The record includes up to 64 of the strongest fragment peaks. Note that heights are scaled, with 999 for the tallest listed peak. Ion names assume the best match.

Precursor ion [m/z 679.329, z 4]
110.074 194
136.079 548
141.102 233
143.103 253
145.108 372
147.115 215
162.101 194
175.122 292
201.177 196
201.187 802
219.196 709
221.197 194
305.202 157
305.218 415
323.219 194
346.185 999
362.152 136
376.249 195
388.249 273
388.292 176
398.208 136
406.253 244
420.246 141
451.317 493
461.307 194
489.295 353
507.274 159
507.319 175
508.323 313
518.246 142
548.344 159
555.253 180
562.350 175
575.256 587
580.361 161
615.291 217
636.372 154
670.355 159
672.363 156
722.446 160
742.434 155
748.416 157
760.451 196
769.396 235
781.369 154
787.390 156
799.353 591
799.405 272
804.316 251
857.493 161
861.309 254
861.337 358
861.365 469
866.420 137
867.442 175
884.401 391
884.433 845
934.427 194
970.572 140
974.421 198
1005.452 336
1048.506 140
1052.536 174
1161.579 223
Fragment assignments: {"y1": 175.12, "y4": 346.19, "y7": 575.26, "y10": 804.32, "y11": 861.34, "y12": 974.42, "y16^2+": 867.44, "b1": 406.25, "b4": 769.40, "b5": 884.43, "b2-18": 489.30, "b3-18": 636.37, "b5-18": 866.42, "int(DPPK[iTRAQ8plex])": 742.43, "int(PK[iTRAQ8plex]TE)": 760.45}
First choice: [iTRAQ8plex]-TTFDDPPK[iTRAQ8plex]TEIGGGDGGDGGGR
Conf.: fairly confident
Next best: none
Mods: an iTRAQ 8-plex tag on the N-terminus and an iTRAQ 8-plex tag on K8
Molecular formula: C100[13C]14H180N32[15N]2O42
Calculated mass: 2713.3405 Da
Share of listed intensity explained: 29%
Measured neutral mass: 2713.287 Da
Order taken from the database: T2-D4, P7-E10, G13-D15, G16-D18

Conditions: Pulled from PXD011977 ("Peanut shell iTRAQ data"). Sample: Arachis hypogaea. Experimental condition: run type: fraction series; material: shell; extract: high-pH reversed-phase peptide fraction; itraq channels: mixed treatment conditions. Digestion protease: trypsin. What were the spectra measured on? TripleTOF 5600.